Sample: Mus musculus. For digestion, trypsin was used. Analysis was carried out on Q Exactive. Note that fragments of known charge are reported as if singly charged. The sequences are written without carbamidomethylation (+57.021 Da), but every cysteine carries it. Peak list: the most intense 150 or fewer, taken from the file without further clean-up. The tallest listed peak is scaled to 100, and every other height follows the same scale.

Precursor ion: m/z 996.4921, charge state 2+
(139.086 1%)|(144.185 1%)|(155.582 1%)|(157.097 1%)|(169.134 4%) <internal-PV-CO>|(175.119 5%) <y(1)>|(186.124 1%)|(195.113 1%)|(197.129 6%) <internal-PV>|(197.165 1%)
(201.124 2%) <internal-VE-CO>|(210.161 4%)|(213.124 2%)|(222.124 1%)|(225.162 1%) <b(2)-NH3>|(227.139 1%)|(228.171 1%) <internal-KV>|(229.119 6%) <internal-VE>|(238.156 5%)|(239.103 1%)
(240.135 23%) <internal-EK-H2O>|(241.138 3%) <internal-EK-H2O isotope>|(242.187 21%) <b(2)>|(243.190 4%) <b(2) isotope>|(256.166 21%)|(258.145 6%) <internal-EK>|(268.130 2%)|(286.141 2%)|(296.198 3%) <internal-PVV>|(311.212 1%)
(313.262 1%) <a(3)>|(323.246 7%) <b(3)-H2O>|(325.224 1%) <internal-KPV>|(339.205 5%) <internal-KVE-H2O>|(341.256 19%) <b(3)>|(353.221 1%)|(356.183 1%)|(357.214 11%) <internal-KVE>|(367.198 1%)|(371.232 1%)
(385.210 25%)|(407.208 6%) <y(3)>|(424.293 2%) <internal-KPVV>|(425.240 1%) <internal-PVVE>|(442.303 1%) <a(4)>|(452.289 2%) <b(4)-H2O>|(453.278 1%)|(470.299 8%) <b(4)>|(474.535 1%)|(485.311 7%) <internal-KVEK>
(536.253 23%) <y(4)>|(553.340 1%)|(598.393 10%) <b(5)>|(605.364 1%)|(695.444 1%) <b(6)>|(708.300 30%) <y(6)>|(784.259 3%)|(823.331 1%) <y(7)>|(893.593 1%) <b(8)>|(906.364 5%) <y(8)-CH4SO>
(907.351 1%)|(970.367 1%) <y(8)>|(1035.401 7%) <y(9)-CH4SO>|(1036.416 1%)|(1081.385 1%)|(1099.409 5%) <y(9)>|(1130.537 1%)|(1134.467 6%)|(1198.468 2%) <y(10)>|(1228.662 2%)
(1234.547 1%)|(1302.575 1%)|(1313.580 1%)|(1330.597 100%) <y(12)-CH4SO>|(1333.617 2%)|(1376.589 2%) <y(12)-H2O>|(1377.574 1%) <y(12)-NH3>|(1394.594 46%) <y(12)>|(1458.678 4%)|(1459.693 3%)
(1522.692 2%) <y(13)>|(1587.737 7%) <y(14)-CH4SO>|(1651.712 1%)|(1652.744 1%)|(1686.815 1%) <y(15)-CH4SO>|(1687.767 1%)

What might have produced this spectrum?
- IKVEKPVVEM[+15.9949]DGDEMTR: 99%

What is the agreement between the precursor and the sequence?
From the calculated m/z, 996.4925, an error of -0.4 ppm follows.

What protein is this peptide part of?
Isocitrate dehydrogenase [NADP], mitochondrial (Idh2, P54071), residues 44 to 60.

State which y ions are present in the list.
y1, y3, y4, y6, y7, y8, y9, y10, y12 and y13.

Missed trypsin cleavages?
1, on the C-terminal side of K2.